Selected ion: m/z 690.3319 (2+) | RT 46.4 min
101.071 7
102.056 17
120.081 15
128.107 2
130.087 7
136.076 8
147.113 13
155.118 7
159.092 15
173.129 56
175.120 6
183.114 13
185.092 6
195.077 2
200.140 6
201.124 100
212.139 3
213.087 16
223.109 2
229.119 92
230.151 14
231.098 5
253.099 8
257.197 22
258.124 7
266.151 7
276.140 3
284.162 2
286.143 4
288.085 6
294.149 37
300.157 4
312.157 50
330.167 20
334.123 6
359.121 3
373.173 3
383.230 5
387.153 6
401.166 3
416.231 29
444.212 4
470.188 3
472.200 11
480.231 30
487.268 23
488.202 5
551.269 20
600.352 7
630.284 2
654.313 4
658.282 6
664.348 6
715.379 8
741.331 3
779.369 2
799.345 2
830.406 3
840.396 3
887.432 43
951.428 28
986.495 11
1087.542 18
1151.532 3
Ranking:
* VETVGDDIAWM[Oxidation]K (confidence 99%)
Modified residues: oxidation on M11 | Molecular formula: C60H94N14O21S | Calculated mass: 1378.6439 Da | Error: +3.9 ppm | Cleavages seen: 9 of 11 | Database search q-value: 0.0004 | Neutral mass: 1378.649 Da | Order not fixed by the main ion series: V1-E2, G5-D6
Peak annotations: Imm-E = 102.056; y1-NH3 = 130.087; y1 = 147.113; Imm-W = 159.092; a2 = 201.124; internal-ET-H2O = 213.087; b2 = 229.119; y2-CH4SO = 230.151; internal-ET = 231.098; internal-AW = 258.124; y2-H2O = 276.140; internal-GDD = 288.085; y2 = 294.149; internal-DIA = 300.157; b3-H2O = 312.157; b3 = 330.167; internal-WM[Oxidation] = 334.123; internal-TVGD = 373.173; internal-VGDD = 387.153; internal-GDDI = 401.166; y3-CH4SO = 416.231; y3 = 480.231; y4-CH4SO = 487.268; y4 = 551.269; y5-CH4SO = 600.352; y5 = 664.348; y6-CH4SO = 715.379; y6 = 779.369; y7-CH4SO = 830.406; y8-CH4SO = 887.432; y8 = 951.428; y9-CH4SO = 986.495; y10-CH4SO = 1087.542; y10 = 1151.532

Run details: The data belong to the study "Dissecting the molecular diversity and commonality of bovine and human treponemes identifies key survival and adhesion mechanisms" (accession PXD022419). Sample details: organism: Treponema sp. T19; material: cell pellet. Enzyme: trypsin. Spectrometer: Q Exactive.